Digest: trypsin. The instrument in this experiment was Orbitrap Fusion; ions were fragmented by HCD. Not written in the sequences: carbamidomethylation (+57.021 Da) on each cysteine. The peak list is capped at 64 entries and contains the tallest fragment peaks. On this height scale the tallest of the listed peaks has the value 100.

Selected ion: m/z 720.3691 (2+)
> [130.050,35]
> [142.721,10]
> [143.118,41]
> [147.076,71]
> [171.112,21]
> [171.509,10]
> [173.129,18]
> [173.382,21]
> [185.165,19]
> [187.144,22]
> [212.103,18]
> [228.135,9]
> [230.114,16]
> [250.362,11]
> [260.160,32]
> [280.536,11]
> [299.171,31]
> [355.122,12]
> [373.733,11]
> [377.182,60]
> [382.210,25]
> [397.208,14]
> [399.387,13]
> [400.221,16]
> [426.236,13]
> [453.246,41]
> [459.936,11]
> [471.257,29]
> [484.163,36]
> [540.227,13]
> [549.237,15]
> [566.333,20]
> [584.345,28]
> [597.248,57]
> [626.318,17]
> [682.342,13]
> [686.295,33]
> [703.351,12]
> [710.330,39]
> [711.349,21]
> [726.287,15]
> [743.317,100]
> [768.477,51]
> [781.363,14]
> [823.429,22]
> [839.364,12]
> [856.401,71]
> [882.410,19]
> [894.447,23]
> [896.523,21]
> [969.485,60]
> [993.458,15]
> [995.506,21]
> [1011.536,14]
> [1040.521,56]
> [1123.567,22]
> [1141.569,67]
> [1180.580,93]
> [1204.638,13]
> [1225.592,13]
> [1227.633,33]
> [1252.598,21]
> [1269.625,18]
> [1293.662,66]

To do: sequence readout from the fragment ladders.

With m/z 720.3691 and charge 2+, the precursor has a neutral mass of 1438.724 Da.

y series | from C-terminus | start H2O + H+ (19.018):
y1 147.076: +128.058 = Q
y2 260.160: +113.084 = L/I
y4 549.237: +289.077 = a mass that would fit C(+57.02) + E
y5 686.295: +137.058 = H
y6 743.317: +57.022 = G
y7 856.401: +113.084 = L/I
y8 969.485: +113.084 = L/I
y9 1040.521: +71.036 = A
y10 1141.569: +101.048 = T
y11 1269.625: +128.056 = Q
Whole peptide (MH+) minus the last y ion: 170.11 = a mass that would fit A + V, or G + L/I

The b-ion series, read from the N-terminus, with a start of 1.007 (one proton):
b2 171.112: +170.105 = a mass that would fit A + V, or G + L/I
b3 299.171: +128.059 = Q
b4 400.221: +101.050 = T
b5 471.257: +71.036 = A
b6 584.345: +113.088 = L/I
b? 1180.580: +596.235 = residues left unassigned
b? 1293.662: +113.082 = L/I
Gap from the last b ion to MH+ - H2O: 128.06 = Q

So far the sequence reads <gap 170.105>QTALLGH<gap 289.077>LQ, with masses in place of the unread parts. Mass does not tell L from I, so L stands for either.

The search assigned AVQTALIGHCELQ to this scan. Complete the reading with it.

AV accounts for the 170.105 gap (calc. 170.106).
C[+57.0215]E accounts for the 289.077 gap (calc. 289.073).
The peptide's calculated mass is 1438.724 Da.

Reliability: confident
Annotated peaks: 130.050 (y1-NH3), 143.118 (a2), 147.076 (y1), 171.112 (b2), 212.103 (int QT-H2O), 228.135 (int VQ), 230.114 (int QT), 260.160 (y2), 299.171 (b3), 382.210 (b4-H2O), 400.221 (b4), 453.246 (b5-H2O), 471.257 (b5), 484.163 (int GHCE), 540.227 (int HCEL), 549.237 (y4), 566.333 (b6-H2O), 584.345 (b6), 626.318 (y11-H2O²⁺), 686.295 (y5), 726.287 (y6-NH3), 743.317 (y6), 839.364 (y7-NH3), 856.401 (y7), 969.485 (y8), 1040.521 (y9), 1123.567 (y10-H2O), 1141.569 (y10), 1180.580 (b11), 1252.598 (y11-NH3), 1269.625 (y11), 1293.662 (b12)